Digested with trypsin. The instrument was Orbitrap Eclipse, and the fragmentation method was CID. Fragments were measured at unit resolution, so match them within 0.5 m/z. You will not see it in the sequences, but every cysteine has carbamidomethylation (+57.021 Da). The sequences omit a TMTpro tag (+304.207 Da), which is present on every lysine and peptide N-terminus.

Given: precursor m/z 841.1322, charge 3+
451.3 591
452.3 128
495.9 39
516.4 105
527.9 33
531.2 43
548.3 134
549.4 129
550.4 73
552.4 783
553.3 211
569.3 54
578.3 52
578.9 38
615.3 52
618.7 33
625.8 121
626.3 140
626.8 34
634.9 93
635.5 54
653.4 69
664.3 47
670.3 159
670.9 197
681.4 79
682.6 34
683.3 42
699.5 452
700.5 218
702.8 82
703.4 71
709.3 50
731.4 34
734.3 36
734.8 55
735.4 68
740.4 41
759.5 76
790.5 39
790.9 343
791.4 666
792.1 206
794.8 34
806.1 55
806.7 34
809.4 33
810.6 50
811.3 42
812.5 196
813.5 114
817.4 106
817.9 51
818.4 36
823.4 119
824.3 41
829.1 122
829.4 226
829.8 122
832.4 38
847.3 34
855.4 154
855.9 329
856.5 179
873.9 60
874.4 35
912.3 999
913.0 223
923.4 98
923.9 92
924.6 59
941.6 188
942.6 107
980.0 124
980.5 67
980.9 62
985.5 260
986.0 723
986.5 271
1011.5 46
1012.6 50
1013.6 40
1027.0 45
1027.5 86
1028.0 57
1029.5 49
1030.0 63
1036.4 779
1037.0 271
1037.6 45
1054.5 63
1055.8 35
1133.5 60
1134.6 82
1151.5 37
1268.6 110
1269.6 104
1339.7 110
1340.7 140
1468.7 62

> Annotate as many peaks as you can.
451.3 y1 +K, 552.4 y2 +T, 699.5 y3 +F, 812.5 y4 +L, 941.6 y5 +E, 856.5 y12^2, 740.4 b4, 1054.5 b7 +ADQ, 578.3 b8^2 +T, 1268.6 b9 +L, 634.9 b9^2, 1339.7 b10 +A, 670.3 b10^2, 791.4 b12^2 +QI, 855.4 b13^2 +E, 912.3 b14^2 +L, 986.0 b15^2 +F, 681.4 y3-H2O, 1036.4 b16^2 or b7-H2O, 452.3 y1 M+1, 553.3 y2 M+1, 682.6 y3-H2O M+1, 700.5 y3 M+1, 813.5 y4 M+1, 942.6 y5 M+1, 1269.6 b9 M+1

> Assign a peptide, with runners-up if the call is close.
SNSFADQTLAQIELFTK
Posterior probability: 98%

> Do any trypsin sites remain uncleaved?
No.

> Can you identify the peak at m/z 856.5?
Peak at m/z 856.5, assigned y12^2: the last 12 residues (DQTLAQIELFTK), charge 2+.

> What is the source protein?
Adenosylhomocysteinase (ahcY, A0ABY3WS63), residues 412 to 428.

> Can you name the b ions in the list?
b4, b7, b8, b9, b10, b12, b13, b14 and b15.